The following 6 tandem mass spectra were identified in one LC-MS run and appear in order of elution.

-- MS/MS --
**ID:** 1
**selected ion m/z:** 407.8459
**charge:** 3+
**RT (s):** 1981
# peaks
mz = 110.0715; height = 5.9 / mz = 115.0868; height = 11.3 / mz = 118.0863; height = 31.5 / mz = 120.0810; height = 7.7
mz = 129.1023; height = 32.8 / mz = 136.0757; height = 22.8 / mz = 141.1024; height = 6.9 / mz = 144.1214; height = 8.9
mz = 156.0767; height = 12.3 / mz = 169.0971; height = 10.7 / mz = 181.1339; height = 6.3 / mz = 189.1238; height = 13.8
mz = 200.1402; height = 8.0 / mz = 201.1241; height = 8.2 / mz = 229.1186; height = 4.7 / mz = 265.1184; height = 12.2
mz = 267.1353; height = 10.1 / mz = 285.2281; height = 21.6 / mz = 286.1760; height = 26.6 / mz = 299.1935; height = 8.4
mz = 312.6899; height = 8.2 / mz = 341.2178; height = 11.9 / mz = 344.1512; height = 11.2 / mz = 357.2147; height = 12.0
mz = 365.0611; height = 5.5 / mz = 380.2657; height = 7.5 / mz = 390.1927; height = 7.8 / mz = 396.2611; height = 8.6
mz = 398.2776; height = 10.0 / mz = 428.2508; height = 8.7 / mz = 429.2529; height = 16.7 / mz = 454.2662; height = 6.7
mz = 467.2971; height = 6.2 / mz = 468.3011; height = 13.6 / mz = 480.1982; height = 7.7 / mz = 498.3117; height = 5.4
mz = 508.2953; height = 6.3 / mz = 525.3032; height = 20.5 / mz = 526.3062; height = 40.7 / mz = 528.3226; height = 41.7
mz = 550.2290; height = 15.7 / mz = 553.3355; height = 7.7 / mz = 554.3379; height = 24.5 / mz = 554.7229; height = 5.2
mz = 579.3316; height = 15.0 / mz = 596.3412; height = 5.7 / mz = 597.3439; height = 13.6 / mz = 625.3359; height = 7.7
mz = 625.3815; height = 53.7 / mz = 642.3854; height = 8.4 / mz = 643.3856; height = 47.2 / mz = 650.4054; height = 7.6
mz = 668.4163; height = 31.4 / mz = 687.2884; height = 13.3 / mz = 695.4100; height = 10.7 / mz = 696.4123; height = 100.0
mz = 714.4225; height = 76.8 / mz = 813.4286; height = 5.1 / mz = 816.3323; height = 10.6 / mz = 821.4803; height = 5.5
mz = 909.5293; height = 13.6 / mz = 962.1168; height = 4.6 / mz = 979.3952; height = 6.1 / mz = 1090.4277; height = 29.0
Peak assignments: 550.23 [y4], 687.29 [y5], 344.15 [y5^2+], 816.33 [y6], 979.40 [y7], 554.72 [y8^2+], 1090.43 [y8-H2O], 110.07 [imm H], 136.08 [imm Y]
Assignment: IEYEHERDM
Estimated confidence: high, 90%
Alternatives: none
Molecular formula: C51H76N14O19S
Theoretical neutral mass: 1220.5132 Da
Measured neutral mass: 1220.516 Da
Residues whose order the peaks leave open: E6-M9
Probably mixed in: VAKVEPAV (2+), giving 118.09 [y1], 189.12 [y2], 286.18 [y3], 398.28 [b4], 642.39 [y6], 695.41 [b7]

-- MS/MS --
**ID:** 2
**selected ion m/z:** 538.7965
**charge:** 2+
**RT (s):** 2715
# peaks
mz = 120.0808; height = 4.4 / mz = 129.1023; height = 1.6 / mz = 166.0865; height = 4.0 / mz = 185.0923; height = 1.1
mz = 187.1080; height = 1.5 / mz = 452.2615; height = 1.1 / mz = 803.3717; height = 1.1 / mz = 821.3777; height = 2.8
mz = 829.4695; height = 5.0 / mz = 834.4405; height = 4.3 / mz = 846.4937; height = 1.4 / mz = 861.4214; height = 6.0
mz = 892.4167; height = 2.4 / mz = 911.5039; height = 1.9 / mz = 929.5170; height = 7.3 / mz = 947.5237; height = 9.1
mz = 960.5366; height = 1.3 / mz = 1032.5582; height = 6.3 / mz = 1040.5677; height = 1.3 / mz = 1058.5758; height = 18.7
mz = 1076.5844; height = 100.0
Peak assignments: 166.09 [y1], 846.49 [y7], 947.52 [y8], 911.50 [b8], 829.47 [y7-NH3], 929.52 [y8-H2O], 1076.58 [precursor], 120.08 [imm F]
Assignment: ETPRGLRTF
Estimated confidence: high, 90%
Alternatives: none
Molecular formula: C47H77N15O14
Theoretical neutral mass: 1075.5774 Da
Measured neutral mass: 1075.578 Da
Residues whose order the peaks leave open: P3-T8

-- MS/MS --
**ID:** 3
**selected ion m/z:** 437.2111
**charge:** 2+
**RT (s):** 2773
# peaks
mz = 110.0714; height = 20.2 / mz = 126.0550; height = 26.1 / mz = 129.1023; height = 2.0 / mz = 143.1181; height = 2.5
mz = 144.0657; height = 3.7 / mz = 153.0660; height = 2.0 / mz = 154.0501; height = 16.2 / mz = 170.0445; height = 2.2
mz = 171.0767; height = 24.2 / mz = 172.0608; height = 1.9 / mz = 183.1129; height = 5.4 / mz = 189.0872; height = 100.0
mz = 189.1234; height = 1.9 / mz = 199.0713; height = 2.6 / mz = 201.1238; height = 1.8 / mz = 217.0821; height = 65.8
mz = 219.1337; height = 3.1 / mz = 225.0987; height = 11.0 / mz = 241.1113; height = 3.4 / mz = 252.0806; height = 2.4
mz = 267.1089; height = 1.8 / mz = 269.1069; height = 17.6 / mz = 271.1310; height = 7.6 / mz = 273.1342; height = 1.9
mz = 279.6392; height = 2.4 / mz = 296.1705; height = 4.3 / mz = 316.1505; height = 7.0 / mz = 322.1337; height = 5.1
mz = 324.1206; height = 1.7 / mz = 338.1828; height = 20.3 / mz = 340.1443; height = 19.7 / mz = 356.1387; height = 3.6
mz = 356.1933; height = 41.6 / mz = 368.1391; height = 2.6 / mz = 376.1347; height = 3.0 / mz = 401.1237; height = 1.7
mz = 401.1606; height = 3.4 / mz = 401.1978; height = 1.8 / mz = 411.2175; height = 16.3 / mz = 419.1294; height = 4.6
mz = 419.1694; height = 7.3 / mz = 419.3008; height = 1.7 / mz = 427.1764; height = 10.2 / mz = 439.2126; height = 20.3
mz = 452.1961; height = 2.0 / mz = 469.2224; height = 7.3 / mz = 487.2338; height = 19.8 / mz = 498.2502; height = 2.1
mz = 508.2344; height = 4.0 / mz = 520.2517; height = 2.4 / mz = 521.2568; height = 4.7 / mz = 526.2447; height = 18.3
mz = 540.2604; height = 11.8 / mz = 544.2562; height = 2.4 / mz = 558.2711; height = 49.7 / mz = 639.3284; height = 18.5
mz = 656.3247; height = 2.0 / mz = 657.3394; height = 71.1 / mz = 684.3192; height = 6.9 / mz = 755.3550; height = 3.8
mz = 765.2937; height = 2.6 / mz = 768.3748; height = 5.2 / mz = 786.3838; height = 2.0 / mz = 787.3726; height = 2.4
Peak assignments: 219.13 [y2], 356.19 [y3], 487.23 [y4], 558.27 [y5], 279.64 [y5^2+], 657.34 [y6], 786.38 [y7], 217.08 [b2], 316.15 [b3], 201.12 [y2-H2O], 338.18 [y3-H2O], 469.22 [y4-H2O], 540.26 [y5-H2O], 639.33 [y6-H2O], 768.37 [y7-H2O], 199.07 [b2-H2O], 189.09 [a2], 225.10 [internal HS], 241.11 [internal MH-CO], 269.11 [internal MH], 340.14 [internal AMH], 356.14 [internal MHS], 427.18 [internal AMHS], 439.21 [internal VAMH], 110.07 [imm H]
Assignment: SEVAMHSL
Estimated confidence: very high, 99%
Alternatives: none
Molecular formula: C36H60N10O13S
Theoretical neutral mass: 872.4062 Da
Measured neutral mass: 872.408 Da
Residues whose order the peaks leave open: S7-L8

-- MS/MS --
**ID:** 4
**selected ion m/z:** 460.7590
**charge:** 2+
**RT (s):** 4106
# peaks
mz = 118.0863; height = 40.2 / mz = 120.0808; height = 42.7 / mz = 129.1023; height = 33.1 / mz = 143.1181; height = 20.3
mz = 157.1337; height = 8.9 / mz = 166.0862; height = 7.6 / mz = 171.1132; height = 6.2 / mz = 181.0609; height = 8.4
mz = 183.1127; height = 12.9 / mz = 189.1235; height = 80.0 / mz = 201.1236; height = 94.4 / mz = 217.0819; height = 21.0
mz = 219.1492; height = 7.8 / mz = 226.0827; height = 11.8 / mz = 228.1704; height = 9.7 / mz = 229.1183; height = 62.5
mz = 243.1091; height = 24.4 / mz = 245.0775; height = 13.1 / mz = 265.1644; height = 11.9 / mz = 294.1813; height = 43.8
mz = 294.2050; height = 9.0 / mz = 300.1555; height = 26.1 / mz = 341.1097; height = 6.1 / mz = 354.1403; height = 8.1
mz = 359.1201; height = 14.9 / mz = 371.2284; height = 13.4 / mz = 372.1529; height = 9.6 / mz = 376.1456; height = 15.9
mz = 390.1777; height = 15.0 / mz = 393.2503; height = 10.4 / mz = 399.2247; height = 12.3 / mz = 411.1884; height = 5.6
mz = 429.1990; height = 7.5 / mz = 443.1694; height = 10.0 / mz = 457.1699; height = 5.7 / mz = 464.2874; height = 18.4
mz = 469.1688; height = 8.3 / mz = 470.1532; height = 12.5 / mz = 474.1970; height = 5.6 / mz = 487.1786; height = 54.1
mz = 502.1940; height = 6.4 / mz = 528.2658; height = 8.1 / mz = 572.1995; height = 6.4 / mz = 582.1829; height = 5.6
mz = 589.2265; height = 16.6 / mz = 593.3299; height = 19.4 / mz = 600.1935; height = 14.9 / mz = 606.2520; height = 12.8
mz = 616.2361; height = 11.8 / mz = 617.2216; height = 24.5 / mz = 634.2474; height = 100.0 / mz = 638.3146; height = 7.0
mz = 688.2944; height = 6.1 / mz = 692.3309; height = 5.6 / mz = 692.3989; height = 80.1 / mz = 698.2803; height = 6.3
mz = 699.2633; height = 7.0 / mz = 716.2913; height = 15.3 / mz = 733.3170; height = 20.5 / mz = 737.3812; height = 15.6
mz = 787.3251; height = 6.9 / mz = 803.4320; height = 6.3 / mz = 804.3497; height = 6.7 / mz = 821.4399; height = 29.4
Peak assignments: 166.09 [y1], 294.18 [y2], 393.25 [y3], 464.29 [y4], 593.33 [y5], 692.40 [y6], 821.44 [y7], 229.12 [b2], 528.27 [b5], 803.43 [y7-H2O], 201.12 [a2], 300.16 [internal VEA], 399.22 [internal VEAV], 429.20 [internal EVEA], 120.08 [imm F]
Assignment: VEVEAVKF
Estimated confidence: very high, 99%
Alternatives: none
Molecular formula: C43H69N9O13
Theoretical neutral mass: 919.5015 Da
Measured neutral mass: 919.503 Da
Residues whose order the peaks leave open: none
Probably mixed in: DENQFVAV (2+), giving 118.09 [y1], 189.12 [y2], 245.08 [b2], 359.12 [b3], 487.18 [b4], 634.25 [b5], 733.32 [b6], 804.35 [b7]

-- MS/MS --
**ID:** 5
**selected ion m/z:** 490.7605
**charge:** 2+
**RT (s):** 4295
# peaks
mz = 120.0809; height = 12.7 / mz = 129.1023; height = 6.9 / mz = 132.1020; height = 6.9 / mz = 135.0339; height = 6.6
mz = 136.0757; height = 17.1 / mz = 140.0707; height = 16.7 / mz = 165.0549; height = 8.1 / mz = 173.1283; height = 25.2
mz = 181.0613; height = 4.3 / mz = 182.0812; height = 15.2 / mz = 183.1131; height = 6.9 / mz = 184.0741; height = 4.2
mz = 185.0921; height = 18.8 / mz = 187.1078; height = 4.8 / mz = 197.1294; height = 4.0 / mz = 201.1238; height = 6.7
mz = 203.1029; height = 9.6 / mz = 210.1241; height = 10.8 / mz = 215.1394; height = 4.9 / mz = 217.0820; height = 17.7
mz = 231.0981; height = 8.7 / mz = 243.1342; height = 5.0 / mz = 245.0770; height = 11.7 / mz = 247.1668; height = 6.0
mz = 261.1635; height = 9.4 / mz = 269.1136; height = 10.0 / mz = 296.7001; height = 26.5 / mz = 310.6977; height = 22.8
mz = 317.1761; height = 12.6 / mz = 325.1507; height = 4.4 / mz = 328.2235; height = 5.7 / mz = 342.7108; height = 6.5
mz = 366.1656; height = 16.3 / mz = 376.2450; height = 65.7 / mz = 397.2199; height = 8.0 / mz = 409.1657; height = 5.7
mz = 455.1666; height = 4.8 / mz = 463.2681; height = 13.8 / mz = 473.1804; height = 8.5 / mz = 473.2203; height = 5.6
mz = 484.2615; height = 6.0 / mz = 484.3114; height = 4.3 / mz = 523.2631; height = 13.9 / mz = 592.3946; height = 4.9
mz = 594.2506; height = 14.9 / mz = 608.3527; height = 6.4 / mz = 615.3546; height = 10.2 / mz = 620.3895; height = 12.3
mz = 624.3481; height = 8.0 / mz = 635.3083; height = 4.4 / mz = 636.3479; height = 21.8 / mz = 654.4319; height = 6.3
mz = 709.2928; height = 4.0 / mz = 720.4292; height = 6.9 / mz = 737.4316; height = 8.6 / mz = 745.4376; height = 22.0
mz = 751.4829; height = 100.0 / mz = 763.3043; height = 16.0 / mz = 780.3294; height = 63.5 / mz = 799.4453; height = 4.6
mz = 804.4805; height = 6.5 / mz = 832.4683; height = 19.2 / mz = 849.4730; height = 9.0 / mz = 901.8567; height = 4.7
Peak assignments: 182.08 [y1], 269.11 [y2], 366.17 [y3], 720.43 [y6], 849.47 [y7], 615.35 [b5], 799.45 [b7], 484.26 [b4-H2O], 136.08 [imm Y]
Assignment: MEKLLPSY
Estimated confidence: high, 90%
Alternatives: none
Molecular formula: C45H73N9O13S
Theoretical neutral mass: 979.5049 Da
Measured neutral mass: 979.506 Da
Residues whose order the peaks leave open: K3-L5

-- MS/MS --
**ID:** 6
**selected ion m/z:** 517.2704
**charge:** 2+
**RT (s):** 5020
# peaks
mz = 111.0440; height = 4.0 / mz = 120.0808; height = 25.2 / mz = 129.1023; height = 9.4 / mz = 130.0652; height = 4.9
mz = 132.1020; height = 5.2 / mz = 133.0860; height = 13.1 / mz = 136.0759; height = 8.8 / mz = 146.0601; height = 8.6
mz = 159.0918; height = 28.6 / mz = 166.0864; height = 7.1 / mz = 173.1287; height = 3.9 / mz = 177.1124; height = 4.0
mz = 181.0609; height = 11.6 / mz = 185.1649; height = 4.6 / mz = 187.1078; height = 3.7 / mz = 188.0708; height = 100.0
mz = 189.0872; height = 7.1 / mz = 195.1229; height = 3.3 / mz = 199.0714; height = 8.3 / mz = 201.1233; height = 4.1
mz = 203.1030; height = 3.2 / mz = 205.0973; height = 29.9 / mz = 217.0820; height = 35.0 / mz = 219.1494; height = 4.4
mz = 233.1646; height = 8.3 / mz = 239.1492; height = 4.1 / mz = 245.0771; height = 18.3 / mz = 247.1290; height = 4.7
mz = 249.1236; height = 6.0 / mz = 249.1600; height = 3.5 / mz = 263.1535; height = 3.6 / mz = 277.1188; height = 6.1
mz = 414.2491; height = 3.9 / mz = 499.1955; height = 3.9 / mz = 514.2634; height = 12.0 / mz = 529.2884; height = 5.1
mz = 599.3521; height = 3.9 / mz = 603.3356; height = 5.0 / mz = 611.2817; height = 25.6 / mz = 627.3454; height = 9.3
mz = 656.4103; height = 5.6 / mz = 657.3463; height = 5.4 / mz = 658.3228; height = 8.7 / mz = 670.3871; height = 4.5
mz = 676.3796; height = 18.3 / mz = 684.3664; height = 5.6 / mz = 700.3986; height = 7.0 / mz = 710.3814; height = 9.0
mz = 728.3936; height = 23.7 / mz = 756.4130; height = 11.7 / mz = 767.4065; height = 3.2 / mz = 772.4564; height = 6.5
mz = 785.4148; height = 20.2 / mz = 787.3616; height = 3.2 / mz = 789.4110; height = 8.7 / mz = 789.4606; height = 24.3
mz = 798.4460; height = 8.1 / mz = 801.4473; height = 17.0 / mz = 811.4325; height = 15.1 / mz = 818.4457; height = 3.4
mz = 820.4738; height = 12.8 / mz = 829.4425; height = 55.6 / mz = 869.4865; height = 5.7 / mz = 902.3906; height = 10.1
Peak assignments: 205.10 [y1], 676.38 [y5], 789.46 [y6], 245.08 [b2], 514.26 [b4], 627.35 [b5], 728.39 [b6], 829.44 [b7], 249.12 [b4-NH3^2+], 710.38 [b6-H2O], 811.43 [b7-H2O], 217.08 [a2], 599.35 [a5], 700.40 [a6], 801.45 [a7], 159.09 [imm W]
Assignment: DEIRITTW
Estimated confidence: very high, 99%
Alternatives: none
Molecular formula: C46H72N12O15
Theoretical neutral mass: 1032.5240 Da
Measured neutral mass: 1032.526 Da
Residues whose order the peaks leave open: D1-E2

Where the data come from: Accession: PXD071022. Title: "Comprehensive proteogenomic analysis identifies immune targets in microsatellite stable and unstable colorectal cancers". This one is from Homo sapiens. The peptides under study were measured in the absence of a protease digestion step. Acquisition instrument: Orbitrap Ascend.